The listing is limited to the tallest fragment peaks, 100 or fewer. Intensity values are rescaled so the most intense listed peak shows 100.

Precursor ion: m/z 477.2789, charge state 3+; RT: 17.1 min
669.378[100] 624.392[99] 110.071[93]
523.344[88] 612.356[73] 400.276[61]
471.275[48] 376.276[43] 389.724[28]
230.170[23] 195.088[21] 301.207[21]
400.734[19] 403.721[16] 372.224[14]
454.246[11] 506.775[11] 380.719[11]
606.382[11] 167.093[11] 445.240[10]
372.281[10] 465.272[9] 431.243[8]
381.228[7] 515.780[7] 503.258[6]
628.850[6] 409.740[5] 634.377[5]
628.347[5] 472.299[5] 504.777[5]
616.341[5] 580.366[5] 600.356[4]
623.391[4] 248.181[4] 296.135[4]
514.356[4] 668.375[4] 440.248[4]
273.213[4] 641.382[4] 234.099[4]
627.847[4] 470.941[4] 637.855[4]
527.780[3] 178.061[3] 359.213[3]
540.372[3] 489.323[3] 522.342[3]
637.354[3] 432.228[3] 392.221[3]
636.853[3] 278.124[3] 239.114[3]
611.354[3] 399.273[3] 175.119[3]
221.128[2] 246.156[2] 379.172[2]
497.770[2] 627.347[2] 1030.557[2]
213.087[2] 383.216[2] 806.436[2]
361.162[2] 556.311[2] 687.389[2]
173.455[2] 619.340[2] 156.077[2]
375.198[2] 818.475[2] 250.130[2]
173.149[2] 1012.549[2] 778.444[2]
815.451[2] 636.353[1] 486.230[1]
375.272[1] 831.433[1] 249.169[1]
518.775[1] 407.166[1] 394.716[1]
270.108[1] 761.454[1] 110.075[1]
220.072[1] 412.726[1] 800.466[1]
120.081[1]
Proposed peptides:
1. (+229.16)-AVPDGHTFK(+229.16) (confident, 99%)
Precursor mass error: +1.2 ppm; Cleavages seen: 7 of 8; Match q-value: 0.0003; Measured neutral mass: 1428.815 Da
Ions assigned: 669.38 = b5, 624.39 = y3, 110.07 = Imm-H, 523.34 = y2, 612.36 = b4, 400.28 = b2, 471.28 = p-H2O^3, 376.28 = y1, 230.17 = cleaved tag, 195.09 = internal-GH, 301.21 = b1, 400.73 = y5-H2O^2, 403.72 = b6^2, 372.22 = y4-H2O^2, 454.25 = b7^2, 506.78 = y7-H2O^2, 606.38 = y3-H2O, 167.09 = internal-GH-CO, 445.24 = b7-H2O^2, 372.28 = a2, 381.23 = y4^2, 515.78 = y7^2, 409.74 = y5^2, 296.14 = internal-GHT, 273.21 = a1, 641.38 = a5, 527.78 = b8^2, 278.12 = internal-GHT-H2O, 239.11 = internal-HT, 1030.56 = y7, 213.09 = internal-PD, 806.44 = b6, 556.31 = y8-H2O^2, 818.48 = y5, 1012.55 = y7-H2O, 778.44 = a6, 518.78 = b8-H2O^2, 407.17 = internal-PDGH, 394.72 = b6-H2O^2, 270.11 = internal-PDG, 761.45 = y4, 800.47 = y5-H2O, 120.08 = Imm-F

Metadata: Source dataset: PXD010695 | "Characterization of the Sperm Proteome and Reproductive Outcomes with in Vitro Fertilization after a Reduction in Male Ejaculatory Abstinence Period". The sample was sourced from Homo sapiens. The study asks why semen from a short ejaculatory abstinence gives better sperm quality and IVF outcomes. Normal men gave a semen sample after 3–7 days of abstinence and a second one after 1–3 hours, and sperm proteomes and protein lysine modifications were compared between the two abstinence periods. The sample: material: sperm from semen; clinical group: normal. The proteins had been digested by trypsin. Precursors were fragmented using HCD; instrument: Orbitrap Fusion.